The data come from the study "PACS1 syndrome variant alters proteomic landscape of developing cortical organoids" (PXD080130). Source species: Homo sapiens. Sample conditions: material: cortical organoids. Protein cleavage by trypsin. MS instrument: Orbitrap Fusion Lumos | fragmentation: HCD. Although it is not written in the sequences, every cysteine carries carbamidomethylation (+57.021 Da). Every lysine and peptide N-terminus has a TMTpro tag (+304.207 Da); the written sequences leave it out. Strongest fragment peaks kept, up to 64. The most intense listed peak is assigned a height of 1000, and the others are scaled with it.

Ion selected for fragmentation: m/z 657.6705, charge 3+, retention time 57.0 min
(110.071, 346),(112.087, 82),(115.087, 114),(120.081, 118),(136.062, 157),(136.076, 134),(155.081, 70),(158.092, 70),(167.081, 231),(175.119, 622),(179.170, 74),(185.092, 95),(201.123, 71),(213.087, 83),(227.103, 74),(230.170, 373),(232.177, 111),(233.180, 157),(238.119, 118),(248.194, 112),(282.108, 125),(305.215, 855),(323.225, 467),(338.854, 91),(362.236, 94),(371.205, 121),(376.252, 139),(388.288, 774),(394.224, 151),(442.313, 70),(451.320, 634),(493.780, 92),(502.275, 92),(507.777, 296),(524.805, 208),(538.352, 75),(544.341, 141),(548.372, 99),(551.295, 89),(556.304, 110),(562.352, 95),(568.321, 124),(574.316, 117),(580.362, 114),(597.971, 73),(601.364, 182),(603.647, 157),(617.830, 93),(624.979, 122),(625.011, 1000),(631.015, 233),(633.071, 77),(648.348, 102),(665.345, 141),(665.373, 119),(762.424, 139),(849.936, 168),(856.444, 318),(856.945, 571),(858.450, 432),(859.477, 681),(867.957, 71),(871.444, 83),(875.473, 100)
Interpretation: GLS(ph)GPCRPPPPPQAR
Est. probability: 99%
Other contenders: nothing close
Elemental formula: C76[13C]7H137N24[15N]2O25PS
Precursor mass error: +0.7 ppm
Matched intensity: 40%
Backbone bonds with an ion: 7 of 14
From protein: Serine/threonine-protein kinase 17A (STK17A, Q9UEE5)
Protein's organism: Homo sapiens
Annotation: 112.09 -> imm R-17; 158.09 -> y1-17; 175.12 -> y1; 305.22 -> tag ion; 362.24 -> b1; 507.78 -> b7-98(2+); 544.34 -> b3-98; 551.30 -> y5-17; 556.30 -> b8-98(2+); 568.32 -> y5; 601.36 -> b4-98; 625.01 -> prec-98(3+); 648.35 -> y6-17; 665.35 -> y12(2+); 665.37 -> y6; 762.42 -> y7; 858.45 -> b6-98; 859.48 -> y8